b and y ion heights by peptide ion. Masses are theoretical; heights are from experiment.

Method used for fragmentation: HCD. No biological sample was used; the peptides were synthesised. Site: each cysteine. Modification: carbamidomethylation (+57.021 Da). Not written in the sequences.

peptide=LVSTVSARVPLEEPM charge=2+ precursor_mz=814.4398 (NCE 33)
150.058   11 [y1]
213.160   16 [b2]
247.111   100 [y2]
300.192   3 [b3]
376.154   2 [y3]
401.239   2 [b4]
407.743   1 [b8 2+]
500.308   1 [b5]
505.803   1 [b10 2+]
587.340   1 [b6]
626.867   1 [b12 2+]
715.333   4 [y6]
814.478   13 [b8]
913.547   9 [b9]
970.503   3 [y8]
1010.599   1 [b10]
1041.540   4 [y9]
1123.683   4 [b11]
1128.572   16 [y10]
1227.640   6 [y11]
1252.726   14 [b12]
1328.688   3 [y12]
1381.769   32 [b13]
1415.720   13 [y13]

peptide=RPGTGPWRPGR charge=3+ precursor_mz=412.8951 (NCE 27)
165.100   1 [y3 2+]
175.119   1 [y1]
232.140   1 [y2]
254.161   1 [b2]
283.656   1 [b6 2+]
311.183   1 [b3]
329.193   4 [y3]
376.696   1 [b7 2+]
384.717   1 [y6 2+]
412.230   1 [b4]
413.228   100 [y7 2+]
454.746   1 [b8 2+]
463.751   1 [y8 2+]
469.252   3 [b5]
492.262   1 [y9 2+]
531.783   1 [b10 2+]
540.789   10 [y10 2+]
566.305   1 [b6]
752.384   1 [b7]

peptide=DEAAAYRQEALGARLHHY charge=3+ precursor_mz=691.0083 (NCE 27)
182.081   8 [y1]
245.077   20 [b2]
316.114   11 [b3]
319.140   26 [y2]
387.151   5 [b4]
427.225   2 [y7 2+]
456.199   2 [y3]
483.767   2 [y8 2+]
519.286   6 [y9 2+]
553.249   3 [b10 2+]
751.871   4 [b14 2+]
807.418   6 [y13 2+]
808.413   6 [b15 2+]
842.937   12 [y14 2+]
853.443   7 [y7]
876.942   100 [b16 2+]
878.456   14 [y15 2+]
913.974   18 [y16 2+]
945.472   9 [b17 2+]
966.527   3 [y8]
1034.454   2 [b9]
1105.491   3 [b10]

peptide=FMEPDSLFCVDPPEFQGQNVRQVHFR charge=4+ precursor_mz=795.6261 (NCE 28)
175.119   1 [y1]
279.116   8 [b2]
322.187   1 [y2]
408.159   8 [b3]
459.246   1 [y3]
581.301   9 [y14 3+]
592.326   1 [y9 2+]
613.652   100 [y15 3+]
620.238   1 [b5]
620.837   3 [y10 2+]
651.994   3 [y16 3+]
684.866   2 [y11 2+]
686.373   1 [y5]
707.271   3 [b6]
738.360   1 [y18 3+]
758.400   6 [y12 2+]
787.383   1 [y19 3+]
820.355   12 [b7]
822.921   4 [y13 2+]
871.448   30 [y14 2+]
919.974   89 [y15 2+]
924.782   3 [y23 3+]
967.423   7 [b8]
967.796   1 [y24 3+]
977.488   17 [y16 2+]
1027.022   4 [y17 2+]
1107.037   3 [y18 2+]
1127.454   3 [b9]
1180.571   1 [y19 2+]
1226.522   1 [b10]
1341.549   4 [b11]

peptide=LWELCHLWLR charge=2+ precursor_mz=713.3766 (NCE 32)
175.119   18 [y1]
288.203   12 [y2]
300.171   51 [b2]
362.716   4 [y5 2+]
429.213   29 [b3]
442.732   9 [y6 2+]
474.282   29 [y3]
499.274   13 [y7 2+]
542.297   3 [b4]
563.795   18 [y8 2+]
587.366   21 [y4]
656.835   37 [y9 2+]
702.328   2 [b5]
724.425   40 [y5]
839.387   9 [b6]
884.456   65 [y6]
952.471   9 [b7]
997.540   62 [y7]
1126.583   100 [y8]
1138.550   3 [b8]
1251.634   2 [b9]
1312.662   9 [y9]

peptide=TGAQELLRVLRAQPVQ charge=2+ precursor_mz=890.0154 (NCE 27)
147.076   26 [y1]
230.114   3 [b3]
246.145   6 [y2]
343.198   100 [y3]
358.172   7 [b4]
471.256   13 [y4]
487.215   7 [b5]
542.293   5 [y5]
600.299   9 [b6]
619.372   31 [b11 2+]
646.912   54 [y11 2+]
654.891   17 [b12 2+]
698.394   17 [y6]
711.433   6 [y12 2+]
713.383   7 [b7]
718.920   67 [b13 2+]
767.447   8 [b14 2+]
775.462   4 [y13 2+]
810.981   13 [y14 2+]
811.478   18 [y7]
816.981   94 [b15 2+]
839.492   6 [y15 2+]
910.547   19 [y8]
968.552   7 [b9]

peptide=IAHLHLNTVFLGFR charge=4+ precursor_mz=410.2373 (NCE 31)
161.597   1 [y2 2+]
175.119   21 [y1]
185.128   4 [b2]
246.650   2 [y4 2+]
286.669   1 [b5 2+]
322.187   16 [y2]
343.211   3 [b6 2+]
379.209   100 [y3]
400.232   25 [b7 2+]
450.756   40 [b8 2+]
492.293   33 [y4]
500.290   6 [b9 2+]
572.330   8 [b5]
573.825   1 [b10 2+]
639.361   19 [y5]
685.414   6 [b6]
799.457   5 [b7]
900.505   8 [b8]
999.573   5 [b9]

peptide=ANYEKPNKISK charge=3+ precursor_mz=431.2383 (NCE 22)
186.087   20 [b2]
234.145   2 [y2]
343.713   3 [y6 2+]
347.229   3 [y3]
407.761   7 [y7 2+]
472.282   15 [y8 2+]
553.814   100 [y9 2+]
610.835   27 [y10 2+]
686.420   3 [y6]